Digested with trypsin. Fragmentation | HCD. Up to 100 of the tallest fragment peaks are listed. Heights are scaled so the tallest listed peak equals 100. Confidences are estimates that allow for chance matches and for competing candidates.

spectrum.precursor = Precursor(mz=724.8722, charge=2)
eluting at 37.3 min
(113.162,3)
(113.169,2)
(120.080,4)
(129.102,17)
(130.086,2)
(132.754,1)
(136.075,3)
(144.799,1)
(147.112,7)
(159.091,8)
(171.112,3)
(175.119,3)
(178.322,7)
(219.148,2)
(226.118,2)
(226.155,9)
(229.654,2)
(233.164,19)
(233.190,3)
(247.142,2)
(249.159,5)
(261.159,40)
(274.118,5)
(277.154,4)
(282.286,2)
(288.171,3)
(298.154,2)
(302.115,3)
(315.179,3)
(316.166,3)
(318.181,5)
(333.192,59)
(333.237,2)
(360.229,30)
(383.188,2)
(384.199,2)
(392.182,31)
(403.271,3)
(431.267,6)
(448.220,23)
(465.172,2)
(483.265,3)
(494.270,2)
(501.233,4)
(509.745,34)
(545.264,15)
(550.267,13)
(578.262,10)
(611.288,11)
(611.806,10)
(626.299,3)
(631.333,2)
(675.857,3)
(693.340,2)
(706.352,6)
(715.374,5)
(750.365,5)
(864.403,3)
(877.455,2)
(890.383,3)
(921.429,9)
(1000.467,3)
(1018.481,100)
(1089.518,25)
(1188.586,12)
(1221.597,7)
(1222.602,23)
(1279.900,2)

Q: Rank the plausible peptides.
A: IFVAPGNGGTTTGEK
Reliability: 0.99

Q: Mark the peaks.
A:
* 120.080 = Imm-F
* 129.102 = y1-H2O
* 130.086 = y1-NH3
* 147.112 = y1
* 171.112 = int. VA
* 226.118 = int. APG
* 233.164 = a2
* 261.159 = b2
* 318.181 = int. FVA
* 360.229 = b3
* 403.271 = a4
* 431.267 = b4
* 501.233 = y11-NH3++
* 509.745 = y11++
* 545.264 = y12++
* 693.340 = y7
* 750.365 = y8
* 864.403 = y9
* 921.429 = y10
* 1000.467 = y11-H2O
* 1018.481 = y11
* 1089.518 = y12
* 1188.586 = y13

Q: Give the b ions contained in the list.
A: b2, b3 and b4.